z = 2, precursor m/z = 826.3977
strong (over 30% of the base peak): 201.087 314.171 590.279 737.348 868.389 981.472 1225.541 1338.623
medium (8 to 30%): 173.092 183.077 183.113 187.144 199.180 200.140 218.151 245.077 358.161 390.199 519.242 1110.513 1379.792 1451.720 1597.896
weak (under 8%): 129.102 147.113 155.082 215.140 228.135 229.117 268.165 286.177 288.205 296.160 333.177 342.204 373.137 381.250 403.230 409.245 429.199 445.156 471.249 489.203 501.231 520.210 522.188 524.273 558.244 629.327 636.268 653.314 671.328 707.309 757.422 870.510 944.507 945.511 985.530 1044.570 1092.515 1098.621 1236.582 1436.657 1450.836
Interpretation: EALIDELMFAEGDAK (0.99)
Chemical formula: C72H114N16O26S
Calculated monoisotopic mass: 1650.7811 Da
Backbone bonds with an ion: 13 of 14
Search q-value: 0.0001
Peaks accounted for: y1-H2O = 129.102 | y1 = 147.113 | a2 = 173.092 | b2-H2O = 183.077 | y2-H2O = 200.140 | b2 = 201.087 | y2 = 218.151 | internal ID = 229.117 | internal DE = 245.077 | a3 = 286.177 | b3-H2O = 296.160 | b3 = 314.171 | y3 = 333.177 | internal LID = 342.204 | internal IDE = 358.161 | internal AEGD = 373.137 | y4 = 390.199 | b4-H2O = 409.245 | internal DELM = 489.203 | y5-H2O = 501.231 | y5 = 519.242 | b5-H2O = 524.273 | y6 = 590.279 | b6-H2O = 653.314 | b6 = 671.328 | y7 = 737.348 | y8 = 868.389 | y9 = 981.472 | y10 = 1110.513 | y11 = 1225.541 | y12 = 1338.623 | y13 = 1451.720

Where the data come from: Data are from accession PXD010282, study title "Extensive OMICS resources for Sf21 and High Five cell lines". Species in the dataset: Spodoptera frugiperda and Trichoplusia ni. The digestion used trypsin. Note that fragments of known charge are reported as if singly charged.